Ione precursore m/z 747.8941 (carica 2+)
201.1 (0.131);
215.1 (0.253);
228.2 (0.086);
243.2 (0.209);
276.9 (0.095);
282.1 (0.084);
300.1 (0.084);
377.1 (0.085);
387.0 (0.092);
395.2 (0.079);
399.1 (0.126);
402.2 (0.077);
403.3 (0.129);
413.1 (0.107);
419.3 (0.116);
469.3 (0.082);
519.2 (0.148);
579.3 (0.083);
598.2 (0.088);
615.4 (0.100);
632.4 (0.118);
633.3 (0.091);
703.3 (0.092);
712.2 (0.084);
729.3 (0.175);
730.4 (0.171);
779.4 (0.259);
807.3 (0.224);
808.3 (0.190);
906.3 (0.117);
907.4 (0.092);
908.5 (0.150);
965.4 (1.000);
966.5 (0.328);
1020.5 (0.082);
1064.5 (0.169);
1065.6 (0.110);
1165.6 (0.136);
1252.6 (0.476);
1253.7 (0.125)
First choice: IESTVGEFLSTVGR
Assignment confidence: 0.99
PTMs: none
Monoisotopic mass: 1493.7726 Da
Error: +0.7 ppm
Bonds covered: 8 of 13
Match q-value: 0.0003
Source protein: Uncharacterized protein (A0A3Q7I4X2)
Position in protein: 112-125
Protein's organism: Solanum lycopersicum
Order not shown by the fragments: I1-E2, S10-R14
Marked peaks: 965.4: y9 | 1252.6: y12 | 966.5: y9 isotope | 779.4: y7 | 215.1: a2 or y2-NH3 | 243.2: b2 | 1064.5: y10 | 908.5: y8 | 519.2: y5 | 1165.6: y11 | 403.3: a4 | 1253.7: y12 isotope | 632.4: y6 | 1065.6: y10 isotope | 413.1: b4-H2O | 615.4: y6-NH3

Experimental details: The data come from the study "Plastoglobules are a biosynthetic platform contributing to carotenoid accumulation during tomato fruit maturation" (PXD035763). Sample source (organism): Solanum lycopersicum. The protease here was trypsin. Measured on Orbitrap Exploris 480. Expect fragment mass errors of up to 0.5 m/z.